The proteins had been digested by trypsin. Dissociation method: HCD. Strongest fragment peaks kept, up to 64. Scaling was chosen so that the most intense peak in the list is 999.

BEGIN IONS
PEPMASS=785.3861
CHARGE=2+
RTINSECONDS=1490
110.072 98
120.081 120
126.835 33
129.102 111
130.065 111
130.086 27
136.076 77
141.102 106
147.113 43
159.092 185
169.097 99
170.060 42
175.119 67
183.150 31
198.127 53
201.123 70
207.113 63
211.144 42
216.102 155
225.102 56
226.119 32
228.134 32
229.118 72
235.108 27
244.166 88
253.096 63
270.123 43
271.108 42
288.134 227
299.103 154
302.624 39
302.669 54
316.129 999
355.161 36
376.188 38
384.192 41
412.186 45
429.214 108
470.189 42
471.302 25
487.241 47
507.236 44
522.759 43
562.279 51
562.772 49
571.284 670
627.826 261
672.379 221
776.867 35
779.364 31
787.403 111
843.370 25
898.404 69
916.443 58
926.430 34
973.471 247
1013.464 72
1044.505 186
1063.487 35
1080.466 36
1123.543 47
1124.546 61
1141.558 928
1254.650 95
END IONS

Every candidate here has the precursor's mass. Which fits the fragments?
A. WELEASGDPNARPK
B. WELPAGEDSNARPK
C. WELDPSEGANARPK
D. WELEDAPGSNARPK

The answer is B.

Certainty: firm, 99%
Fragment assignments: y1-H2O = 129.102; y1-NH3 = 130.086; internal PA-CO = 141.102; y1 = 147.113; W immonium = 159.092; internal PA = 169.097; internal LP-CO = 183.150; internal LP = 211.144; internal PAG = 226.119; y2 = 244.166; a2 = 288.134; b2 = 316.129; internal PAGE = 355.161; b3 = 429.214; internal PAGED = 470.189; y4 = 471.302; y9 2+ = 487.241; y10 2+ = 522.759; y11-H2O 2+ = 562.279; y11-NH3 2+ = 562.772; y11 2+ = 571.284; y12 2+ = 627.826; y6 = 672.379; precursor-NH3 2+ = 776.867; y7 = 787.403; b8 = 898.404; y8 = 916.443; y9 = 973.471; y10 = 1044.505; y11-H2O = 1123.543; y11-NH3 = 1124.546; y11 = 1141.558; y12 = 1254.650